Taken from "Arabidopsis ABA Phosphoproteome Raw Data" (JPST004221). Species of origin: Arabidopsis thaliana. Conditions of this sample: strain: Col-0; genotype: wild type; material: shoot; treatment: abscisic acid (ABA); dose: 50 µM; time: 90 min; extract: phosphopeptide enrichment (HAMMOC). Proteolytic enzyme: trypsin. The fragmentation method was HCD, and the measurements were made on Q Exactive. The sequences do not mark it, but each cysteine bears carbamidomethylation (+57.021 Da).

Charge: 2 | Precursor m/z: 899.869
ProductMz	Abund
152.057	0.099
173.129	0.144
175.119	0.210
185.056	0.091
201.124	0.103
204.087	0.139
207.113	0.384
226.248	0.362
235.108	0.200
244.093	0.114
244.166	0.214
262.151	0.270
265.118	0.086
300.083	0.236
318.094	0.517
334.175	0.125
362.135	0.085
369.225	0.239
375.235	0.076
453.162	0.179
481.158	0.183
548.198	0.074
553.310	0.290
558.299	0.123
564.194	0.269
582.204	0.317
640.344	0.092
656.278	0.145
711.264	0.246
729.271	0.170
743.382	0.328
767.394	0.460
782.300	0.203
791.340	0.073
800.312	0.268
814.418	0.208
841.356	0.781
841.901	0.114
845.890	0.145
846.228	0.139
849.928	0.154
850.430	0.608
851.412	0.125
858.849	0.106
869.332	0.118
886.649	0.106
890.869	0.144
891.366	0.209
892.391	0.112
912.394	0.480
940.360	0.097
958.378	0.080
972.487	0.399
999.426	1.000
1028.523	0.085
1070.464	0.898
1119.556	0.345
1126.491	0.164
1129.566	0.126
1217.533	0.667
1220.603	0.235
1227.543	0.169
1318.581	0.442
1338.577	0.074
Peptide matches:
1) DSDYTFASAGQNS(+79.97)ISR (98%)
Theoretical neutral mass: 1797.7207 Da
Intensity explained: 66%
Bond coverage: 11 of 15
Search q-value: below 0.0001
Order not fixed by the main ion series: D1-D3, G10-Q11, N12-S13
Fragment matches: 175.119 [y1], 262.151 [y2], 375.235 [y3], 656.278 [y5], 841.356 [y7], 912.394 [y8], 999.426 [y9], 1070.464 [y10], 1217.533 [y11], 1318.581 [y12], 318.094 [b3], 481.158 [b4], 582.204 [b5], 729.271 [b6], 800.312 [b7], 958.378 [b9], 558.299 [y5-H3PO4], 743.382 [y7-H3PO4], 814.418 [y8-H3PO4], 972.487 [y10-H3PO4], 1119.556 [y11-H3PO4], 1220.603 [y12-H3PO4], 185.056 [b2-H2O], 300.083 [b3-H2O], 564.194 [b5-H2O], 711.264 [b6-H2O], 782.300 [b7-H2O], 869.332 [b8-H2O], 940.360 [b9-H2O], 453.162 [a4], 890.869 [precursor-H2O++], 173.129 [internal IS-CO], 201.124 [internal IS], 265.118 [internal YT], 891.366 [precursor-H2O++ isotope]